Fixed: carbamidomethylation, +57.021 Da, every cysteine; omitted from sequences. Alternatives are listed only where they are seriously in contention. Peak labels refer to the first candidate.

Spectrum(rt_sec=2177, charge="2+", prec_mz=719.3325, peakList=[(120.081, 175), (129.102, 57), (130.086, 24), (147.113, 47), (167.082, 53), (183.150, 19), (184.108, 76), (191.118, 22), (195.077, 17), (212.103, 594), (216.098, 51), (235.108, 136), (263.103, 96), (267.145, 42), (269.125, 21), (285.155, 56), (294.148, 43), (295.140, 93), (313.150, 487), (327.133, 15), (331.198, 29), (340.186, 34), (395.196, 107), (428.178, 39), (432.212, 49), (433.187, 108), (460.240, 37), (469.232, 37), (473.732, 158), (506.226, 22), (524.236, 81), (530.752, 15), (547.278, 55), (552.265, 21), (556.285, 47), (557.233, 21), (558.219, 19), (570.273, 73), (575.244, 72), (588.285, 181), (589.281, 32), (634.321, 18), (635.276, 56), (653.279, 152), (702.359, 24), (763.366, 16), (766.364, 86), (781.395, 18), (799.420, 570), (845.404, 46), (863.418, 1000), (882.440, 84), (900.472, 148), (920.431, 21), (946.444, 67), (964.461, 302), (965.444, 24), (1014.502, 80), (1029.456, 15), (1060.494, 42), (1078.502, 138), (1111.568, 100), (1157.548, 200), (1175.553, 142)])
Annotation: 863.418 [y7], 212.103 [internal PN], 799.420 [y7-CH4SO], 313.150 [internal PNT], 964.461 [y8], 1157.548 [y10-H2O], 588.285 [y10++], 120.081 [Imm-F], 473.732 [y8-H2O++], 653.279 [y5], 900.472 [y8-CH4SO], 1175.553 [y10], 1078.502 [y9], 235.108 [a2], 395.196 [y3], 1111.568 [y10-CH4SO], 263.103 [b2], 295.140 [internal PNT-H2O], 766.364 [y6], 524.236 [y4], 1014.502 [y9-CH4SO], 184.108 [internal PN-CO], 570.273 [internal PIEET], 575.244 [b5], 946.444 [y8-H2O], 129.102 [y1-H2O], 635.276 [y5-H2O], 216.098 [internal NT], 432.212 [y7++], 147.113 [y1], 556.285 [y10-CH4SO++], 845.404 [y7-H2O], 294.148 [y2], 1060.494 [y9-H2O], 428.178 [internal DPNT], 460.240 [y4-CH4SO], 469.232 [internal PIEE], 340.186 [internal PIE], 589.281 [y5-CH4SO], 331.198 [y3-CH4SO], 130.086 [y1-NH3], 506.226 [y4-H2O], 557.233 [b5-H2O], 558.219 [b5-NH3], 530.752 [y9-H2O++]
Candidate: FDPNTPIEETM[Oxidation]K
Estimated confidence: 99%
Mods: oxidation on M11; Molecular formula: C62H96N14O23S; Matched intensity: 90%; Bonds covered: 10 of 11; Protein: NADP-dependent oxidoreductase domain-containing protein (SMACR_07934, A0A8S8ZDH5); Protein's organism: Sordaria macrospora; Residues the ladder does not order: F1-D2

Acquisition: In terms of species, the sample is from Sordaria macrospora. Digested with trypsin.